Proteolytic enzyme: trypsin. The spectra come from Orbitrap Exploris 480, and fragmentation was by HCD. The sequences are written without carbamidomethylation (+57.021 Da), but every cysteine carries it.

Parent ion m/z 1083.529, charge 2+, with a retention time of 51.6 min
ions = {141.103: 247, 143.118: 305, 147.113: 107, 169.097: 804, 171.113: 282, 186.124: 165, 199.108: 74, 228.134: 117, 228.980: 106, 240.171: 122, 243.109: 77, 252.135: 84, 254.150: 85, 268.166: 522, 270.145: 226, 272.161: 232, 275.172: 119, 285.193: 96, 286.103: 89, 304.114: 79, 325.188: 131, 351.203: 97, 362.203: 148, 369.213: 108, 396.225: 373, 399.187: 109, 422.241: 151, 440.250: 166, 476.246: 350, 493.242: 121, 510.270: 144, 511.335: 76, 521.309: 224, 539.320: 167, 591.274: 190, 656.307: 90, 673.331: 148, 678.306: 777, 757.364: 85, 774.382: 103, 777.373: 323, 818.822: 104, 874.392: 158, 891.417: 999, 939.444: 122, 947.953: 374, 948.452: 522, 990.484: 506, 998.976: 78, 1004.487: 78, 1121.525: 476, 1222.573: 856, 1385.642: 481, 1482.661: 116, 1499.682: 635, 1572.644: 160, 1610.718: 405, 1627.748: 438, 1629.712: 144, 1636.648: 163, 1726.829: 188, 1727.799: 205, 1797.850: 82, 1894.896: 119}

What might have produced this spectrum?
- GLTPAVQNYTMVNVSDNSGAK | 0.99

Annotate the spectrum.
y9 at 891.417; y12 at 1222.573; internal PA at 169.097; y7 at 678.306; y14 at 1499.682; internal PAV at 268.166; y18²⁺ iso1 at 948.452; y10 at 990.484; y13 at 1385.642; y11 at 1121.525; y15 at 1627.748; y15-NH3 at 1610.718; y18²⁺ at 947.953; internal PAVQ at 396.225; y5 at 476.246; y8 at 777.373; a2 at 143.118; b2 at 171.113; internal PA-CO at 141.103; b3 at 272.161; internal TPA at 270.145; b6-H2O at 521.309; y6 at 591.274; b6 at 539.320; b5 at 440.250; y9-NH3 at 874.392; b5-H2O at 422.241; y4 at 362.203; internal PAVQNY at 673.331; internal PAVQN at 510.270; y18-NH3²⁺ at 939.444; y18 at 1894.896; y3 at 275.172; internal VQ at 228.134; y14-NH3 at 1482.661; b4 at 369.213; y1 at 147.113; b4-H2O at 351.203; b3-H2O at 254.150; internal TPA-H2O at 252.135; y17 at 1797.850; internal QN at 243.109; internal TP at 199.108

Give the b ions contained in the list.
b2, b3, b4, b5 and b6.